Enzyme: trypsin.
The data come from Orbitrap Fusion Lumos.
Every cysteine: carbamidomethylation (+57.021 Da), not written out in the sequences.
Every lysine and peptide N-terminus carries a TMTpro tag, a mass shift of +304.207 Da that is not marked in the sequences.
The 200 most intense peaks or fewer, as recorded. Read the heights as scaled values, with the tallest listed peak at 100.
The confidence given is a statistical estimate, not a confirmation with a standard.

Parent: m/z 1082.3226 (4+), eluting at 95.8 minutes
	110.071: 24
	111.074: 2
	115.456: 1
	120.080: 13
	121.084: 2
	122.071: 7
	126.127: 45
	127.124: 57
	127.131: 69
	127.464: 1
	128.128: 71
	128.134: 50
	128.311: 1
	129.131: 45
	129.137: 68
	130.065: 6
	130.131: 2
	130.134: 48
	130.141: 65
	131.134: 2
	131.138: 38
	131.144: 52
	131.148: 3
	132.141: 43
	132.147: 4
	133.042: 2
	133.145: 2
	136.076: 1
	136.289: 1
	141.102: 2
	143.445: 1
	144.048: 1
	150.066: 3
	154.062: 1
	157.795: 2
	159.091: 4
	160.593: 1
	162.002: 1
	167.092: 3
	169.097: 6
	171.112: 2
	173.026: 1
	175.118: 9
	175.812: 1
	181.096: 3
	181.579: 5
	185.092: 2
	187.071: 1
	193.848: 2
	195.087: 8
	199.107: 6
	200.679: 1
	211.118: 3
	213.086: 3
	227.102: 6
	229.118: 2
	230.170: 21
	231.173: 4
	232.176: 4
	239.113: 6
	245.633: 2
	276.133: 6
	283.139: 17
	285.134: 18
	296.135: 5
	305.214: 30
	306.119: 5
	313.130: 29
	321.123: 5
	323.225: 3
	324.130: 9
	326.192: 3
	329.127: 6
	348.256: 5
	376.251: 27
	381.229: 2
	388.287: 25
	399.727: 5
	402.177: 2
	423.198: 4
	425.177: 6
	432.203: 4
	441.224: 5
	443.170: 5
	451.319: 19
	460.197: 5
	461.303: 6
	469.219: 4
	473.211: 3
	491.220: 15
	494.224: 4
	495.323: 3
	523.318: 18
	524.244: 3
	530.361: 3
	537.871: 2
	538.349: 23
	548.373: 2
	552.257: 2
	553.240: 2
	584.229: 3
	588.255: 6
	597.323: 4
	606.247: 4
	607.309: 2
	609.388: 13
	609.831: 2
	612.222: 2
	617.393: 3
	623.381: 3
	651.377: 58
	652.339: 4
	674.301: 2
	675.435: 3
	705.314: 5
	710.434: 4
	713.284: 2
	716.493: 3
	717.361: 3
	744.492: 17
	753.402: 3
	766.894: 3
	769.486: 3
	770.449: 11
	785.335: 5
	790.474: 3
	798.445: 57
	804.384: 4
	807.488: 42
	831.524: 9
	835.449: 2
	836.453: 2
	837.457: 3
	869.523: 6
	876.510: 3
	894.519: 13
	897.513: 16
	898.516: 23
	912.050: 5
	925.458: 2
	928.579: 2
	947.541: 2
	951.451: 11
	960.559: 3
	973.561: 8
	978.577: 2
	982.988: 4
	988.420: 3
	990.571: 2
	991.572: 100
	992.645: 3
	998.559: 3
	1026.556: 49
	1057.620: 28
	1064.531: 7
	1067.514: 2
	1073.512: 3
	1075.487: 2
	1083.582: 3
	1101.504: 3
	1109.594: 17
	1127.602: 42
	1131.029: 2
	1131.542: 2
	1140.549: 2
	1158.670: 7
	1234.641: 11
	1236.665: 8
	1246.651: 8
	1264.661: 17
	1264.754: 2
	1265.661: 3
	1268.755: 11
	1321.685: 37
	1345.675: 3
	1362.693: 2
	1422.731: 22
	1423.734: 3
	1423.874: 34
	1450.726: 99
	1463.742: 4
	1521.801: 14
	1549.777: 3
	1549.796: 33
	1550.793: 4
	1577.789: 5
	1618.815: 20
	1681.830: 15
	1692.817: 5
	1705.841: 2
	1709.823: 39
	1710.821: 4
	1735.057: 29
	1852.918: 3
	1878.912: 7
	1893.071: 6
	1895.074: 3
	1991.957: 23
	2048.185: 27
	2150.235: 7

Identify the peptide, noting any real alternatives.
AFQFVETHGEVCPANWTPESPTIKPSPTASK
Estimated probability: 99%
Competing matches: none

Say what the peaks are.
110.071: H immonium | 111.074: H immonium iso1 | 120.080: F immonium | 121.084: F immonium iso1 | 126.127: reporter | 127.124: reporter | 127.131: reporter | 128.128: reporter | 128.134: reporter | 129.131: reporter | 129.137: reporter | 130.131: reporter | 130.134: reporter | 130.141: reporter | 131.134: reporter | 131.138: reporter | 131.144: reporter | 131.148: reporter | 132.141: reporter | 132.147: reporter | 133.042: C(cam) immonium | 133.145: reporter | 141.102: int. PA-CO | 159.091: W immonium | 167.092: int. HG-CO | 169.097: int. PA | 171.112: int. TP-CO | 181.096: int. TP-H2O | 185.092: int. SP | 187.071: int. GE | 195.087: int. HG | 199.107: int. TP | 211.118: int. TH-CO | 227.102: int. PE | 229.118: int. VE | 239.113: int. TH | 276.133: int. FQ | 283.139: int. PAN | 296.135: int. THG | 305.214: tag ion | 306.119: int. HGE-H2O | 324.130: int. HGE | 329.127: int. CPA | 348.256: a_1 | 376.251: b_1 | 402.177: int. NWT | 423.198: int. FQF | 425.177: int. ETHG | 443.170: int. CPAN | 451.319: y_1 | 469.219: int. PANW | 473.211: int. ANWT | 495.323: a_2 | 523.318: b_2 | 530.361: int. KP | 538.349: y_2 | 609.388: y_3 | 617.393: int. KPS | 623.381: a_3 | 651.377: b_3 | 652.339: b_9-H2O++ | 710.434: y_4 | 744.492: int. PTIK | 766.894: b_11-NH3++ | 770.449: a_4 | 798.445: b_4 | 807.488: y_5 | 869.523: a_5 | 876.510: y_6-H2O | 894.519: y_6 | 897.513: b_5 | 928.579: int. PTIKPS | 973.561: y_7-H2O | 991.572: y_7 | 998.559: a_6 | 1026.556: b_6 | 1109.594: b_7-H2O | 1127.602: b_7 | 1131.029: b_17-H2O++ | 1236.665: a_8 | 1246.651: b_8-H2O | 1264.661: b_8 | 1265.661: b_8 iso1 | 1321.685: b_9 | 1422.731: a_10 | 1423.734: a_10 iso1 | 1423.874: y_8 | 1450.726: b_10 | 1521.801: a_11 | 1549.796: b_11 | 1550.793: b_11 iso1 | 1681.830: a_12 | 1709.823: b_12 | 1710.821: b_12 iso1 | 1735.057: y_11 | 1991.957: b_15 | 2048.185: y_14

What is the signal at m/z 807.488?
For m/z 807.488, the assignment is y_5: the last 5 residues (PTASK), charge 1+.

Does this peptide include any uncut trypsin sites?
The peptide contains none.

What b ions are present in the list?
b1, b2, b3, b4, b5, b6, b7, b8, b9, b10, b11, b12 and b15.